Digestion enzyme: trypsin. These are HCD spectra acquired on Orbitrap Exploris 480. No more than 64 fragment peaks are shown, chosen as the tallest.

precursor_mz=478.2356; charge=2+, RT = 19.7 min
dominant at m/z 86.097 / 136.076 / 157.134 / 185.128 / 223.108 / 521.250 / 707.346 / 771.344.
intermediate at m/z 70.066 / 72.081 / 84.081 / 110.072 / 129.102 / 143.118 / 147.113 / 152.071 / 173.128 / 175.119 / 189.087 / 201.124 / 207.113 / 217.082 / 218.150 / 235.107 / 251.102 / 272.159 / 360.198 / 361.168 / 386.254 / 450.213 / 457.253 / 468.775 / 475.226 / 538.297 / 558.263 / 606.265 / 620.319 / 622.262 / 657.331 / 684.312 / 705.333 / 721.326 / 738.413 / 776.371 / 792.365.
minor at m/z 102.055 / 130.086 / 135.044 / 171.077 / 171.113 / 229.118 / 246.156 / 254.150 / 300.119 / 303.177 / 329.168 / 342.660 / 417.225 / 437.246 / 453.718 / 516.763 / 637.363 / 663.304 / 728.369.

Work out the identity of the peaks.
86.097	Imm-L/I
136.076	Imm-Y
157.134	a2
173.128	internal-LS-28
175.119	y1
185.128	b2
201.124	internal-LS
207.113	internal-YA-28
223.108	internal-SY-28
235.107	internal-YA
251.102	internal-SY
254.150	b3-18
272.159	b3
303.177	y2
342.660	y5^2+
450.213	y3
457.253	y4-64
521.250	y4
620.319	y5-64
684.312	y5
707.346	y6-64
771.344	y6

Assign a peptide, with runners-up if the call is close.
ALSYAM(ox)QR
Estimated confidence: almost certain
Other possibilities: none

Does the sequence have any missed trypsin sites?
No, none.

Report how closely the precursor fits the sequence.
The computed m/z is 478.2369; the error is therefore -2.8 ppm.